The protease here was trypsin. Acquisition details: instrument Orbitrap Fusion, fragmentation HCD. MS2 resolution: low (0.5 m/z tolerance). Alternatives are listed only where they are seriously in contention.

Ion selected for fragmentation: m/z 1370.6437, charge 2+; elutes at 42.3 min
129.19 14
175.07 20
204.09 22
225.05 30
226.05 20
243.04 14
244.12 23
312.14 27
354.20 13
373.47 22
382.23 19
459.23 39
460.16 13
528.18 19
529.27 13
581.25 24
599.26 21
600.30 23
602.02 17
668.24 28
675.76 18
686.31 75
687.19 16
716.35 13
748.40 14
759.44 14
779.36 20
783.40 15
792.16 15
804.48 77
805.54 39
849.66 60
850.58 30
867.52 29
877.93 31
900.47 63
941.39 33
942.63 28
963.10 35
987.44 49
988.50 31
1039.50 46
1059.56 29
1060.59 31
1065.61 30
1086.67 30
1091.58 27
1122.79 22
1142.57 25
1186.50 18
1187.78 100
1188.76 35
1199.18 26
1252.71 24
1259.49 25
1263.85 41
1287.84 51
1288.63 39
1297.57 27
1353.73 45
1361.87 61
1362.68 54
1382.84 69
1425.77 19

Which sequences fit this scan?
SHSESASPSALSSSPNNLSPTGWSQPK - 99%

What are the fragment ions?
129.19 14 y1-H2O
175.07 20 ?
204.09 22 ?
225.05 30 b2
226.05 20 ?
243.04 14 ?
244.12 23 y2
312.14 27 b3
354.20 13 y3-H2O
373.47 22 ?
382.23 19 ?
459.23 39 y4
460.16 13 y4 isotope
528.18 19 b5
529.27 13 ?
581.25 24 b6-H2O
599.26 21 b6
600.30 23 ?
602.02 17 ?
668.24 28 b7-H2O
675.76 18 ?
686.31 75 b7
687.19 16 b7 isotope
716.35 13 ?
748.40 14 ?
759.44 14 ?
779.36 20 ?
783.40 15 b8
792.16 15 ?
804.48 77 ?
805.54 39 ?
849.66 60 ?
850.58 30 ?
867.52 29 ?
877.93 31 ?
900.47 63 y8
941.39 33 b10
942.63 28 ?
963.10 35 ?
987.44 49 y9
988.50 31 y9 isotope
1039.50 46 ?
1059.56 29 ?
1060.59 31 ?
1065.61 30 ?
1086.67 30 ?
1091.58 27 ?
1122.79 22 ?
1142.57 25 ?
1186.50 18 ?
1187.78 100 ?
1188.76 35 ?
1199.18 26 ?
1252.71 24 ?
1259.49 25 ?
1263.85 41 ?
1287.84 51 ?
1288.63 39 ?
1297.57 27 b14-H2O
1353.73 45 ?
1361.87 61 parent-H2O++
1362.68 54 ?
1382.84 69 ?
1425.77 19 y13

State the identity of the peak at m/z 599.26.
That's b6 at m/z 599.26, in other words the first 6 residues (SHSESA), charge 1+.

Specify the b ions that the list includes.
b2, b3, b5, b6, b7, b8 and b10.